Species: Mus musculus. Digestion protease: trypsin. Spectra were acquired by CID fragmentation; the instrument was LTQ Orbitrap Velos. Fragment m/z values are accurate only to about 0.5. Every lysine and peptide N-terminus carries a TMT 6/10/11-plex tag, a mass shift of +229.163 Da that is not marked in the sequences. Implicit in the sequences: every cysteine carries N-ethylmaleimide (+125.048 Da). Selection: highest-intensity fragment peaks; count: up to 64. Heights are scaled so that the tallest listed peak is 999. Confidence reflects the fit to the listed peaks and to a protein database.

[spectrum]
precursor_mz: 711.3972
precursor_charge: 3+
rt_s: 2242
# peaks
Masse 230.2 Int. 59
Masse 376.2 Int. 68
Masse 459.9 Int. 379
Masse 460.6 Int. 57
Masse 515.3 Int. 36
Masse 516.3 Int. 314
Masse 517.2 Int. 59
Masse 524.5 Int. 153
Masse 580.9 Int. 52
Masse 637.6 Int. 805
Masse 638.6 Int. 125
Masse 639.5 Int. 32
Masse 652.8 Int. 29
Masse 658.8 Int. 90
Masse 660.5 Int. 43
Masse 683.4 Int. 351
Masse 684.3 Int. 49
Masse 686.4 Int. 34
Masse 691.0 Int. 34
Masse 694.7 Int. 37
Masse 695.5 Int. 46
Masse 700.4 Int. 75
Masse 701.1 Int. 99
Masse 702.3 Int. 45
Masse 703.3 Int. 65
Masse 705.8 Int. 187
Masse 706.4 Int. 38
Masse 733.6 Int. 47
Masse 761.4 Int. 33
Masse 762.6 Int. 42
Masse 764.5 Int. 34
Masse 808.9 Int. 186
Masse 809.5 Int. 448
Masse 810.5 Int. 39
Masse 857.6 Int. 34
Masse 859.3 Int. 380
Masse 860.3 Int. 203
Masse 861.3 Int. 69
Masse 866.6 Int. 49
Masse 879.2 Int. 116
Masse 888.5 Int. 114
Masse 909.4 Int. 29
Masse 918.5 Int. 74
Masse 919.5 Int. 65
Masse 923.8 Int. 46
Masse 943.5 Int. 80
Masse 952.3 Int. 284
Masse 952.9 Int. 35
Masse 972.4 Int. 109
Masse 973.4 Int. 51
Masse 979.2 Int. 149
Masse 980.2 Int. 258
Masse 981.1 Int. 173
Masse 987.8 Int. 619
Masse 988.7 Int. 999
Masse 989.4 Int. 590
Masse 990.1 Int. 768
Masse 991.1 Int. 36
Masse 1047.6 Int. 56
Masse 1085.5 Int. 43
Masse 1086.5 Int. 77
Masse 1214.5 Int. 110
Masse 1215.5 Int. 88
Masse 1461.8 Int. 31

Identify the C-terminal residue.
Lysine [K].

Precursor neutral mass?
(m/z − 1.00728) × 3 = 2131.170 Da.

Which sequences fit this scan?
GNDCDLLEGQKK [near certain, 99%]

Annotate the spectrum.
376.2 -> y1; 459.9 -> y4²⁺; 516.3 -> b3; 517.2 -> b3 M+1; 524.5 -> y5²⁺; 580.9 -> y6²⁺; 637.6 -> y7²⁺; 700.4 -> b10²⁺; 705.8 -> precursor-H2O³⁺; 733.6 -> y2; 808.9 -> y9²⁺; 857.6 -> y10-H2O²⁺; 859.3 -> b5; 860.3 -> b5 M+1; 866.6 -> y10²⁺; 879.2 -> b11²⁺; 918.5 -> y4; 923.8 -> y11²⁺; 972.4 -> b6; 973.4 -> b6 M+1; 1047.6 -> y5; 1085.5 -> b7; 1214.5 -> b8; 1215.5 -> b8 M+1

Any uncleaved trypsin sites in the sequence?
Total missed: 1 (after K11).

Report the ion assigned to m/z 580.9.
m/z 580.9 is identified as y6²⁺, representing the last 6 residues (LEGQKK), charge 2+.

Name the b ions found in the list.
b3, b5, b6, b7, b8, b10 and b11.